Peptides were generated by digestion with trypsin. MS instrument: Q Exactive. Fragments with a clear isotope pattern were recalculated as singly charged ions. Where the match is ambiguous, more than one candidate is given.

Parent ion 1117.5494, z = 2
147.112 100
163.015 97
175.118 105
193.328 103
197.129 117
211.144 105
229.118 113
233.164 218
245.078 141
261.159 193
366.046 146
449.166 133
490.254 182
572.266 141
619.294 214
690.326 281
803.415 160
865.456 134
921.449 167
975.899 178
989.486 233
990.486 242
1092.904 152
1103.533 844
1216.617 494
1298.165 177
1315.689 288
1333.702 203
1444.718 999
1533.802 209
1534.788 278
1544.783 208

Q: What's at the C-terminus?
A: K (lysine).

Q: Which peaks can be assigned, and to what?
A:
147.112,y1
490.254,y4
619.294,y5
690.326,y6
803.415,y7
989.486,y8
1103.533,y9
1216.617,y10
1315.689,y11
1444.718,y12
261.159,b2
1544.783,b13
233.164,a2
229.118,internal EV
245.078,internal ED
449.166,internal FGED
990.486,y8 iso1

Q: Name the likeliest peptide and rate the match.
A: LFGEDEVEVLNWLAEVEDK (near certain, 99%)

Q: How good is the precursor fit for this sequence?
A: From the calculated m/z, 1117.5468, an error of +2.3 ppm follows.

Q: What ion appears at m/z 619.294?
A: m/z 619.294 represents y5, namely the last 5 residues (EVEDK), charge 1+.

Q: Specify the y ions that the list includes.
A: y1, y4, y5, y6, y7, y8, y9, y10, y11 and y12.

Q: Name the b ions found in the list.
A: b2 and b13.